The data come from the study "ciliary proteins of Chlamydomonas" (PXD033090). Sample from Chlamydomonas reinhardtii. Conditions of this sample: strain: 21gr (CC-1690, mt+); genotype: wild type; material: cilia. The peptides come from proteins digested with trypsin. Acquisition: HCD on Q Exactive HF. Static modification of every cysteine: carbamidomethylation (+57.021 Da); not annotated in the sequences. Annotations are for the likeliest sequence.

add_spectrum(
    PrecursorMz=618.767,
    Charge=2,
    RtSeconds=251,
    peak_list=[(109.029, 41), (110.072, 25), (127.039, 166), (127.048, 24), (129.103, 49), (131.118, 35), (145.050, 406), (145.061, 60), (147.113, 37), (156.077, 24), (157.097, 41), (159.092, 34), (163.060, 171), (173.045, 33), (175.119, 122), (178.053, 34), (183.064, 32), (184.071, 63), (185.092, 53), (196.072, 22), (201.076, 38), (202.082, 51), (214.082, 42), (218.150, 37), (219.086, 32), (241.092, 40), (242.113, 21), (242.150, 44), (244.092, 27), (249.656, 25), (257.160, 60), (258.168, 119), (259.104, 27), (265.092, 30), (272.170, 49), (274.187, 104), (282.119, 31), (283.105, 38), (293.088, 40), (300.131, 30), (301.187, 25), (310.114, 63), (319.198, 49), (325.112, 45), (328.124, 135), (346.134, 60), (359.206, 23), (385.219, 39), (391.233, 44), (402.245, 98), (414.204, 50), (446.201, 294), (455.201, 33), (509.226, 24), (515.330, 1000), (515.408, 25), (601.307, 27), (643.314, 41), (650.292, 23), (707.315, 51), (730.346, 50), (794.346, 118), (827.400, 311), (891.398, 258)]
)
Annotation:
175.119 y1+
272.170 y2+
359.206 y3+
650.292 y6+
707.315 y7+
794.346 y8+
891.398 y9+
446.201 y9++
202.082 b3+
259.104 b4+
346.134 b5+
643.314 y7-CH4SO+
730.346 y8-CH4SO+
827.400 y9-CH4SO+
414.204 y9-CH4SO++
509.226 y11-H2O++
184.071 b3-H2O+
241.092 b4-H2O+
328.124 b5-H2O+
242.113 internal GSP
First choice: GGSGSPSGGM[Oxidation]SSPR (99%)
Modified residues: oxidation on M10
Intensity explained: 35%
Observed mass: 1235.519 Da